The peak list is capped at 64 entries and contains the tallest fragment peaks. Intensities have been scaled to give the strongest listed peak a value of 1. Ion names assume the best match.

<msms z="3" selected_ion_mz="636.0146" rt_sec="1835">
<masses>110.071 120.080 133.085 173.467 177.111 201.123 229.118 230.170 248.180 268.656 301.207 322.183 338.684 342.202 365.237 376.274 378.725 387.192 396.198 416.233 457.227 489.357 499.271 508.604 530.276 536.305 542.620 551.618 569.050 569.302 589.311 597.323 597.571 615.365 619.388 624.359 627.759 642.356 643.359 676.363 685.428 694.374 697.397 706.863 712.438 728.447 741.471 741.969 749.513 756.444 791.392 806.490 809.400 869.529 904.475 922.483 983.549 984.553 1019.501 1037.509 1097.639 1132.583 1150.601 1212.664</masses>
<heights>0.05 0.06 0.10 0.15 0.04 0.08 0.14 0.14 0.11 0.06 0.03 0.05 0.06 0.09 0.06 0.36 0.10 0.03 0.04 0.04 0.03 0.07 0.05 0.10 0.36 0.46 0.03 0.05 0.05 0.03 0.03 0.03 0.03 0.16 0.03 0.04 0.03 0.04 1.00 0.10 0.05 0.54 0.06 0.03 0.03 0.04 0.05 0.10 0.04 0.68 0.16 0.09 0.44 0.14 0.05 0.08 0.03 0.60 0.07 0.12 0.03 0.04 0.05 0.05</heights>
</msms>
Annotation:
643.359 b4+
756.444 b5+
984.553 b7+
694.374 y4+
536.305 y2+
809.400 y5+
530.276 b3+
376.274 y1+
615.365 a4+
791.392 y5-H2O+
230.170 cleaved tag
229.118 int(LD)
869.529 b6+
1037.509 y7+
676.363 y4-H2O+
342.202 int(LLD)
922.483 y6+
201.123 int(LD-CO)
1019.501 y7-H2O+
268.656 y2++
338.684 y4-H2O++
1212.664 b9+
904.475 y6-H2O+
1150.601 y8+
1132.583 y8-H2O+
416.233 b2+
728.447 a5+
396.198 y5-H2O++
457.227 int(LDLD)
1097.639 b8+
301.207 b1+
Interpretation: (+229.16)-ADNILLDLDGTC(+57.02)K(+229.16) (prob. 0.99)
Modified residues: a TMT 6/10/11-plex tag on the N-terminus, carbamidomethylation on C12 and a TMT 6/10/11-plex tag on K13
Chemical formula: C76[13C]8H142N18[15N]2O27S
Monoisotopic mass: 1905.0283 Da
Precursor mass error: -3.3 ppm
Share of listed intensity explained: 77%
Bond coverage: 11 of 12
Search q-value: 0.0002
Protein: mitogen-activated protein kinase (CTHT_0016570, G0S2A7)
Position in protein: 1468-1480

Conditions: This one is from Thermochaetoides thermophila. Recorded for this sample: strain: CGMCC 3.17990; material: mycelium; medium: CCM medium; time: 3 days growth; temperature: 30, 50 and 55 °C mixed in one TMT set; fraction: 14. Digested with trypsin. The mass spectrometer used was Q Exactive Plus, with HCD as the fragmentation method.